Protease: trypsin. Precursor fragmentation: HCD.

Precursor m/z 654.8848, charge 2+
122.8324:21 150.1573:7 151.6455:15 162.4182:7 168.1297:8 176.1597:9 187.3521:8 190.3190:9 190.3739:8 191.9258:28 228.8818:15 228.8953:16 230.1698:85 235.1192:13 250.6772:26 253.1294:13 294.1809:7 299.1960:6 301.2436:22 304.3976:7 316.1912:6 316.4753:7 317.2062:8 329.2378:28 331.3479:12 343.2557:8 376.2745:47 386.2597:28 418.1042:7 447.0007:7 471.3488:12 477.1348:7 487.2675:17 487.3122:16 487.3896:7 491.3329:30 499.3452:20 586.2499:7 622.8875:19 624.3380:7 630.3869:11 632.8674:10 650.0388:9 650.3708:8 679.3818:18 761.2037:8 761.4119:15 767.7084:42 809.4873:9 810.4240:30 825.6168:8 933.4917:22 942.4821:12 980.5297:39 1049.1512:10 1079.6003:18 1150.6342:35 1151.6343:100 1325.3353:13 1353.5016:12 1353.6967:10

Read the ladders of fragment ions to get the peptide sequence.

The precursor has m/z 654.8848 and charge 2+, which gives a neutral mass of 1307.755 Da.

y series, C-terminal end first, starting from the mass of water plus a proton (19.018):
y1 376.2745: +357.2567 = K(+229.16)
y(n) 679.3818: +303.1073 = a gap of unknown composition
y(n) 810.4240: +131.0422 = M
y(n) 980.5297: +170.1057 = perhaps A + V, or G + L/I (order unknown)
What remains between the final y ion and the whole peptide (MH+)? 328.23 = V with the terminal +229.16

For the b series, read from the N-terminus and start from a proton (1.007):
b1 329.2378: +328.2305 = V with the terminal +229.16
b2 386.2597: +57.0219 = G
b3 499.3452: +113.0855 = L/I
b4 630.3869: +131.0417 = M
b(n) 933.4917: +303.1048 = a gap of unknown composition
Going from the last b ion to the whole peptide (MH+ minus water): 357.26 = K(+229.16)

That gives (tmt)-VGLM<gap 303.1048>K(tmt); these steps do not settle the rest. Each L may be isoleucine.

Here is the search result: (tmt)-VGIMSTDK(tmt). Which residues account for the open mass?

The gap of 303.1048 is STD, calculated 303.107.
Peptide mass: 1307.752 Da (calculated).

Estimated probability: 95%
Matched peaks:
mz,ion
376.2745,y1+
679.3818,y4+
810.4240,y5+
980.5297,y7+
329.2378,b1+
386.2597,b2+
499.3452,b3+
630.3869,b4+
933.4917,b7+
301.2436,a1+
471.3488,a3+
230.1698,whole tag